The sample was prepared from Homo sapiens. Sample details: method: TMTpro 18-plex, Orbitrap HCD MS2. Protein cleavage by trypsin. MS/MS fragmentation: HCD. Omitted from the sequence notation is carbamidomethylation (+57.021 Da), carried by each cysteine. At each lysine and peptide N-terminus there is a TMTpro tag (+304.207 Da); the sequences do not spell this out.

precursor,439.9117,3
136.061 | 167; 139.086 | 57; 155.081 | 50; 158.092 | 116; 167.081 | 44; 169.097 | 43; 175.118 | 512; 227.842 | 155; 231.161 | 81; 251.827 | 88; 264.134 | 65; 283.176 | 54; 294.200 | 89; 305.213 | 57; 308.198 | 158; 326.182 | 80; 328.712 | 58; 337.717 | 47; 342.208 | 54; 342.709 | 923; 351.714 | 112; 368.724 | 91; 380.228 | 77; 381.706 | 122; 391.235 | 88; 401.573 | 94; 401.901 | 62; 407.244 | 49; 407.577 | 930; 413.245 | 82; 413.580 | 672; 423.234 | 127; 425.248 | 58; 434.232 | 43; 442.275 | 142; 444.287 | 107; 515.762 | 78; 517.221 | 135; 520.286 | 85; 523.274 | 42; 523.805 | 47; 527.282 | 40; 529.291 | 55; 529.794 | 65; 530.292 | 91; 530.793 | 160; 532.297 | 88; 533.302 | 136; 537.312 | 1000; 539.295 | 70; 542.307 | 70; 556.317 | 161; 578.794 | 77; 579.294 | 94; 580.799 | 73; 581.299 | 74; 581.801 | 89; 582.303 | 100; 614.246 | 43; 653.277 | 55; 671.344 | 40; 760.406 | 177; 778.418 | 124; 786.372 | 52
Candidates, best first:
  ARDDNPGLR - firm, 99%
PTMs: only the fixed ones; Elemental formula: C48[13C]7H93N17[15N]2O18; Calculated monoisotopic mass: 1316.7122 Da; Precursor mass error: +0.8 ppm; Matched intensity: 16%; Protein: RNA 3'-terminal phosphate cyclase-like protein (RCL1, Q9Y2P8); Species: Homo sapiens
Matched peaks: 175.118: y1, 442.275: y4, 556.317: y5, 671.344: y6, 786.372: y7, 381.706: b4^2, 515.762: b7^2, 158.092: y1-NH3, 425.248: y4-NH3, 539.295: y5-NH3, 434.232: p-NH3^3, 305.213: cleaved tag